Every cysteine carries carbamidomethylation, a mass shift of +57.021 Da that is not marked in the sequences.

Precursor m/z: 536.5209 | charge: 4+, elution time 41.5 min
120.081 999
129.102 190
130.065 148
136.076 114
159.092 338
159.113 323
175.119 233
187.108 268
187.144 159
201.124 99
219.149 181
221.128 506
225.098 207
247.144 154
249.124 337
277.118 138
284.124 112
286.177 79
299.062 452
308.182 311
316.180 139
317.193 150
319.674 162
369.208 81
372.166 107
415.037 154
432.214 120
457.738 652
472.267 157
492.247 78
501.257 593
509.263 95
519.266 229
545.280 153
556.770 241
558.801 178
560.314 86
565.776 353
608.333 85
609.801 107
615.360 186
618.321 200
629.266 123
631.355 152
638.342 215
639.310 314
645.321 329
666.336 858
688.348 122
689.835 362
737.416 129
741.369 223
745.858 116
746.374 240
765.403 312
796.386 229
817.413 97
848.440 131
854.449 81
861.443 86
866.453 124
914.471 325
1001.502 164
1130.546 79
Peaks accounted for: 175.119 = y1 | 317.193 = y3 | 560.314 = y5 | 631.355 = y6 | 316.180 = y6++ | 746.374 = y7 | 817.413 = y8 | 914.471 = y9 | 457.738 = y9++ | 1001.502 = y10 | 501.257 = y10++ | 1130.546 = y11 | 565.776 = y11++ | 639.310 = y12++ | 689.835 = y13++ | 519.266 = b5 | 666.336 = b6 | 765.403 = b7 | 866.453 = b8 | 492.247 = y10-H2O++ | 556.770 = y11-H2O++ | 848.440 = b8-H2O | 638.342 = a6 | 201.124 = int. VT | 219.149 = int. FV-CO | 221.128 = int. TF-CO | 247.144 = int. FV | 249.124 = int. TF | 277.118 = int. FE | 284.124 = int. PAD | 120.081 = Imm-F
Possible identities:
  SRGFAFVTFESPADAKDAAR, 99%
PTMs: none | Mass error: +2.4 ppm | Intensity explained: 60% | Neutral mass: 2142.054 Da

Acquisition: The sample material stems from Homo sapiens. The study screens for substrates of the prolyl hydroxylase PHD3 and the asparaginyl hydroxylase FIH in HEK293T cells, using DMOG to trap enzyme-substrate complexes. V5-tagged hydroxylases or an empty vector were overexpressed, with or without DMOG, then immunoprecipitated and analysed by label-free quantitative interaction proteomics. Digestion of the proteins employed trypsin. The fragments were produced by HCD.